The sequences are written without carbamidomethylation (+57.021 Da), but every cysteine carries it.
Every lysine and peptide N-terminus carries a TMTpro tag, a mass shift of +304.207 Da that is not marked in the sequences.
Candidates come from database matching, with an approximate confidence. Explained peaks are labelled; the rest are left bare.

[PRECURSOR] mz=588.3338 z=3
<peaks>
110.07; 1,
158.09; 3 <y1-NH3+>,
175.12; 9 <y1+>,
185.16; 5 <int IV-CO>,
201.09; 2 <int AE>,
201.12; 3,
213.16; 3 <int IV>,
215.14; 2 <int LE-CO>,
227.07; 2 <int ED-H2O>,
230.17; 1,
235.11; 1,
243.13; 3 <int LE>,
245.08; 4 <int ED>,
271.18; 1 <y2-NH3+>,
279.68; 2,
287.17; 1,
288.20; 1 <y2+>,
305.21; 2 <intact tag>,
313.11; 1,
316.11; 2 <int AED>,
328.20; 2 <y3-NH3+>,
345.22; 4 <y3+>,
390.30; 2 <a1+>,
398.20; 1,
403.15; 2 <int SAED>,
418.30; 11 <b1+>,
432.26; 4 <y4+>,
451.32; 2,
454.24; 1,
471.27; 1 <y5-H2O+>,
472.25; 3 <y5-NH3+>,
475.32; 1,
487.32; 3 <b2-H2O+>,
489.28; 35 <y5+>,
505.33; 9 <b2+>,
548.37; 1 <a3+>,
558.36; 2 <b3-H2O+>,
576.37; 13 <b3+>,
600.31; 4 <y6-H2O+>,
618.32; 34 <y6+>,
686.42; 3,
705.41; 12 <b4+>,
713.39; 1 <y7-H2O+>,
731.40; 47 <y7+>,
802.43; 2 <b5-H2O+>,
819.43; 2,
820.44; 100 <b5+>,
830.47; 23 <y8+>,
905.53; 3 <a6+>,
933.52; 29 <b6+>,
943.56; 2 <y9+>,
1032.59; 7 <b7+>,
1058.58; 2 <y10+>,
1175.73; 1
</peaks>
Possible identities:
  LSAEDIVLEGSGLR | 99%
PTMs: only the fixed ones
Elemental formula: C70[13C]7H132N18[15N]2O26
Precursor mass error: -0.1 ppm
Intensity explained: 95%
Backbone bonds with an ion: 13 of 13
From protein: Laminin subunit gamma-1 (LAMC1, A0A9F2N4C2)
Location: 576-589
Neutral mass: 1761.980 Da
Residues the ladder does not order: none

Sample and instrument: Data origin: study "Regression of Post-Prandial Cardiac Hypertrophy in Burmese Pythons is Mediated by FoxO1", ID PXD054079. The origin of the sample is Python bivittatus. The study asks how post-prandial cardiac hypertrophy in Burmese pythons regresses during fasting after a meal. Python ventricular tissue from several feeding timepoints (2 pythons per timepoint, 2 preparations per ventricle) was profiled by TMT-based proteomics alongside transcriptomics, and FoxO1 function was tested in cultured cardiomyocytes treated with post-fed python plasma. Conditions of this sample: material: heart ventricle tissue; mixed: pooled feeding timepoints (TMT multiplex). Protease for the digest: trypsin. The experiment used Q Exactive HF-X as its mass spectrometer. Multiply charged fragments may be listed at their singly charged m/z, since the data were charge-deconvoluted.